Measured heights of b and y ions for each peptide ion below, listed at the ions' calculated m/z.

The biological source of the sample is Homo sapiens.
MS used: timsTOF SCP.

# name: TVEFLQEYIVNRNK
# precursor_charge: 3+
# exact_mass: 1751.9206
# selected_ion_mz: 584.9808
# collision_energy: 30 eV
|ProductMz|I(rel)|Annotation|
|---|---|---|
|261.156|88|y2|
|330.166|92|b3|
|477.234|75|b4|
|531.300|48|y4|
|582.312|90|y9++|
|630.368|81|y5|
|638.854|28|y10++|
|712.388|100|y11++|
|743.452|68|y6|
|776.910|65|y12++|
|826.444|78|y13++|
|847.420|52|b7|
|906.516|23|y7|
|1035.558|7|y8|
END

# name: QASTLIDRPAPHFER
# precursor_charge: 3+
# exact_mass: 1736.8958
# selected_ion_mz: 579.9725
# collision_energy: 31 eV
|ProductMz|I(rel)|Annotation|
|---|---|---|
|427.219|56|y7++|
|451.230|17|y3|
|501.267|31|b5|
|505.270|45|y8++|
|562.783|47|y9++|
|575.814|8|b11++|
|588.289|51|y4|
|619.325|27|y10++|
|675.867|35|y11++|
|685.342|43|y5|
|717.878|43|b13++|
|726.391|34|y12++|
|769.907|100|y13++|
|805.426|49|y14++|
|853.432|41|y7|
END

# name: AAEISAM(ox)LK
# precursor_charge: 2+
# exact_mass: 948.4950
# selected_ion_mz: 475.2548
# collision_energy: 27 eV
|ProductMz|I(rel)|Annotation|
|---|---|---|
|272.124|87|b3|
|478.269|89|y4|
|565.301|100|y5|
|678.385|21|y6|
|807.428|75|y7|
END

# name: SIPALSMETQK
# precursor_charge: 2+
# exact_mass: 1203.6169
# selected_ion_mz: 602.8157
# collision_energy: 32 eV
|ProductMz|I(rel)|Annotation|
|---|---|---|
|298.176|24|b3|
|369.213|82|b4|
|376.219|78|y3|
|482.297|6|b5|
|505.262|51|y4|
|636.302|56|y5|
|700.370|12|b7|
|723.334|72|y6|
|836.418|98|y7|
|907.455|48|y8|
|1004.508|100|y9|
END

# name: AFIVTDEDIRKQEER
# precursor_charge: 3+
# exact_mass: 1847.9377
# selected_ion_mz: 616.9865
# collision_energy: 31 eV
|ProductMz|I(rel)|Annotation|
|---|---|---|
|304.162|44|y2|
|332.197|28|b3|
|431.265|44|b4|
|479.775|34|y7++|
|537.289|50|y8++|
|601.810|42|y9++|
|659.323|36|y10++|
|709.847|58|y11++|
|759.381|100|y12++|
|815.923|48|y13++|
|845.459|17|y6|
END